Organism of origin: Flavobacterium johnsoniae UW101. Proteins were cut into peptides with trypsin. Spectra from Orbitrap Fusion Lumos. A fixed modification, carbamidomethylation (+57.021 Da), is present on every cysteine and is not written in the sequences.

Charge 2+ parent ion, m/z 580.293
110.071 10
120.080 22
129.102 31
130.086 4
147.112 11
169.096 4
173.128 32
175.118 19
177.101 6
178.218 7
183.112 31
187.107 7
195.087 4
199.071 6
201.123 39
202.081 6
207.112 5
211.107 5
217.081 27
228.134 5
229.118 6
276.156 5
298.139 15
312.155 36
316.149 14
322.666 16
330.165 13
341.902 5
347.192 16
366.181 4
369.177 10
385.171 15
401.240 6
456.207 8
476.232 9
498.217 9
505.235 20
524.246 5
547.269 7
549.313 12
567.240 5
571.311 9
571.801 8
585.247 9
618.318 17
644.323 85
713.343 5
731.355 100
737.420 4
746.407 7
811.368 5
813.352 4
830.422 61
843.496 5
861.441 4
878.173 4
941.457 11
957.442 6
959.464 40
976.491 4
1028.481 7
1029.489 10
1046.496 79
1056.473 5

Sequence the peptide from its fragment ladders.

Precursor (2+) at m/z 580.293: neutral mass 1158.571 Da.

y ions: C-terminus first, starting mass water plus a proton (19.018):
y1 147.112: +128.094 = K
y2 276.156: +129.044 = E
y3 347.192: +71.036 = A
y4 476.232: +129.040 = E
y5 547.269: +71.037 = A
y6 644.323: +97.054 = P
y7 731.355: +87.032 = S
y8 830.422: +99.067 = V
y9 959.464: +129.042 = E
y10 1046.496: +87.032 = S
What is left from the last y ion to MH+: 113.08 = L/I

Reading the b ions from the N-terminus, with a proton (1.007) as the start:
b2 201.123: +200.116 = a gap that could be L/I + S, or T + V
b3 330.165: +129.042 = E

Match: ISEVSPAEAEK, calculated mass 1158.577 Da. The ladders do not distinguish L from I.

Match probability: 99%
Labelled peaks:
147.11	y1+
276.16	y2+
347.19	y3+
476.23	y4+
547.27	y5+
644.32	y6+
322.67	y6++
731.36	y7+
366.18	y7++
830.42	y8+
959.46	y9+
1046.50	y10+
201.12	b2+
330.17	b3+
129.10	y1-H2O+
130.09	y1-NH3+
713.34	y7-H2O+
941.46	y9-H2O+
1028.48	y10-H2O+
183.11	b2-H2O+
312.16	b3-H2O+
173.13	a2+
169.10	internal PA
187.11	internal VS
199.07	internal SE-H2O
211.11	internal EV-H2O
217.08	internal SE
229.12	internal EV
298.14	internal PAE
316.15	internal SEV
369.18	internal PAEA
385.17	internal SPAE
498.22	internal PAEAE